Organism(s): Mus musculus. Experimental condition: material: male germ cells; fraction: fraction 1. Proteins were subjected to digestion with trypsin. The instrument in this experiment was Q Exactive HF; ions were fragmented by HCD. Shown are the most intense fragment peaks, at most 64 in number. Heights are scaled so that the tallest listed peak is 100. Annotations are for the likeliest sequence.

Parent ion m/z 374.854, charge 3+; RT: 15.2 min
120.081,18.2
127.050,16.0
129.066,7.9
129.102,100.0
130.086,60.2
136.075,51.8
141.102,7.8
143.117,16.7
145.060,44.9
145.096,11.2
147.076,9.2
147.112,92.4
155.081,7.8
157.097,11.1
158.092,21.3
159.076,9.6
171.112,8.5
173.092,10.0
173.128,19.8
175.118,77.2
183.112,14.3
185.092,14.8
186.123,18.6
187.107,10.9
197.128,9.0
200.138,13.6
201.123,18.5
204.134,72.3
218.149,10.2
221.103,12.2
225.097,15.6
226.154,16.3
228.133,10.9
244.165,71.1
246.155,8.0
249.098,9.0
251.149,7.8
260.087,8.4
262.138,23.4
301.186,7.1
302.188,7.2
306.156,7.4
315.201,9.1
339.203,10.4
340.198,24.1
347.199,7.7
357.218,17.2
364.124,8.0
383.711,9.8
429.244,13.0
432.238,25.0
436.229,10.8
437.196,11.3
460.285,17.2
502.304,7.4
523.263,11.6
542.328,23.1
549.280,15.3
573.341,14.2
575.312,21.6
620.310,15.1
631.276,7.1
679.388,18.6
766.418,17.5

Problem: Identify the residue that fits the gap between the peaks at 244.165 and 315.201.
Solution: The gap equals 71.036 and corresponds to alanine (A), which has a residue mass of 71.037.

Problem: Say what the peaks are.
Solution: 147.112 y1 +K | 244.165 y2 +P | 315.201 y3 +A | 429.244 y4 +N | 542.328 y5 +L | 679.388 y6 +H | 340.198 y6^2+ | 766.418 y7 +S | 383.711 y7^2+ | 432.238 y8^2+ +P | 145.060 b2 +SG | 260.087 b3 +D | 129.102 y1-H2O | 130.086 y1-NH3 | 226.154 y2-H2O | 127.050 b2-H2O | 436.229 int(HLNA) | 549.280 int(PSHLN) | 620.310 int(PSHLNA)

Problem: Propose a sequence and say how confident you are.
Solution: SGDPSHLNAPK, probability 0.99